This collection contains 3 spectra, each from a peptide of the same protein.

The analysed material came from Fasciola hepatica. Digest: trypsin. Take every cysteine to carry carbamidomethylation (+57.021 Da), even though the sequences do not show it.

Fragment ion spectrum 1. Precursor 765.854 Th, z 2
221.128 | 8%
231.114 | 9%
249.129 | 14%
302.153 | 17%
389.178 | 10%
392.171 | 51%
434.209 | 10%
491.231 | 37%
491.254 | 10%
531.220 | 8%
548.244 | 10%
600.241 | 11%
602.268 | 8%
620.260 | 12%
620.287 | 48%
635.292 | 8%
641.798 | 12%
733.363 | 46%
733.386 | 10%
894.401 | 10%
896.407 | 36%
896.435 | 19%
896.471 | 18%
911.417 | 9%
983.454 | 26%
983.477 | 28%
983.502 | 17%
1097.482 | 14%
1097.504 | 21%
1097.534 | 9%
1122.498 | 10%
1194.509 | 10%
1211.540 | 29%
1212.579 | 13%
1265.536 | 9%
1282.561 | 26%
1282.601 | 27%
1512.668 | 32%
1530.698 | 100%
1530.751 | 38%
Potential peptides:
* FTANNSYIEVGCR | high
Fragment annotation: 392.171 = y3; 491.231 = y4; 620.287 = y5; 733.363 = y6; 896.435 = y7; 983.454 = y8; 1097.504 = y9; 1211.540 = y10; 1282.601 = y11; 641.798 = y11 2+; 434.209 = b4; 548.244 = b5; 911.417 = b8; 602.268 = y5-H2O; 1194.509 = y10-NH3; 1265.536 = y11-NH3; 231.114 = b2-H2O; 302.153 = b3-H2O; 531.220 = b5-NH3; 894.401 = b8-NH3; 1122.498 = b10-NH3; 221.128 = a2; 1530.698 = parent

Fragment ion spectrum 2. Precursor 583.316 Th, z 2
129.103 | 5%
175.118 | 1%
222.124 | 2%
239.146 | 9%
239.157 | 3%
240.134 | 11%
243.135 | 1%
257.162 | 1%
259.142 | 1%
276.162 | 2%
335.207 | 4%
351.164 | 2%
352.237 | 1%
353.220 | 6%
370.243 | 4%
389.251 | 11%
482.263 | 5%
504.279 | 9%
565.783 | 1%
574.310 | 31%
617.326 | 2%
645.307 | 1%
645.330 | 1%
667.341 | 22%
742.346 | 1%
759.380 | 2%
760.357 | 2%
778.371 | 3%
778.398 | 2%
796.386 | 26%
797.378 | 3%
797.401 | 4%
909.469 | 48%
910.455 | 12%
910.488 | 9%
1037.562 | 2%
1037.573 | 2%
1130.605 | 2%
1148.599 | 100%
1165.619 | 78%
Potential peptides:
* QKLEYDITR | high
Fragment annotation: 175.118 = y1; 389.251 = y3; 504.279 = y4; 667.341 = y5; 796.386 = y6; 909.469 = y7; 1037.562 = y8; 257.162 = b2; 370.243 = b3; 259.142 = y2-NH3; 778.371 = y6-H2O; 240.134 = b2-NH3; 352.237 = b3-H2O; 353.220 = b3-NH3; 482.263 = b4-NH3; 645.330 = b5-NH3; 760.357 = b6-NH3; 574.310 = parent-H2O 2+; 1165.619 = parent; 243.135 = internal-LE

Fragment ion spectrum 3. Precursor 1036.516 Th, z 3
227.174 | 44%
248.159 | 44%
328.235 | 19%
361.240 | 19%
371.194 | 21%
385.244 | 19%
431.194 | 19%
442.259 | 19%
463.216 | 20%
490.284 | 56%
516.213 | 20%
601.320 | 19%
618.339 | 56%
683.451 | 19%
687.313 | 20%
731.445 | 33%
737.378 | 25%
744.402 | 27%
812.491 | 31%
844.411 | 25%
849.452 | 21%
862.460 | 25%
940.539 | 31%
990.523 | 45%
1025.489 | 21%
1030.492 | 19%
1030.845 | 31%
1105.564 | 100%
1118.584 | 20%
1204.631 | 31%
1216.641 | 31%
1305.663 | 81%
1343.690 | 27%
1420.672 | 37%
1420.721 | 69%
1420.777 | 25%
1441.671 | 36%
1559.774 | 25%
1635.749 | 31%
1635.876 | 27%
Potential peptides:
* LLTNLKEQM[Oxidation]EQQSQDTVDQMLQEITK | high
Fragment annotation: 248.159 = y2; 361.240 = y3; 490.284 = y4; 618.339 = y5; 862.460 = y7; 990.523 = y8; 1105.564 = y9; 1204.631 = y10; 1305.663 = y11; 1420.721 = y12; 1635.749 = y14; 227.174 = b2; 442.259 = b4; 683.451 = b6; 812.491 = b7; 940.539 = b8; 1216.641 = b10; 1559.774 = b13; 844.411 = b14 2+; 601.320 = y5-NH3; 1030.492 = parent-H2O 3+; 1030.845 = parent-NH3 3+

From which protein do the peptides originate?
Uncharacterized protein (D915_000797, A0A2H1CUX4).

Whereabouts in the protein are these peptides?
LLTNLKEQMEQQSQDTVDQMLQEITK (45-70), FTANNSYIEVGCR (248-260), QKLEYDITR (261-269).

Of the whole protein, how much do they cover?
48 out of 302 residues (16%).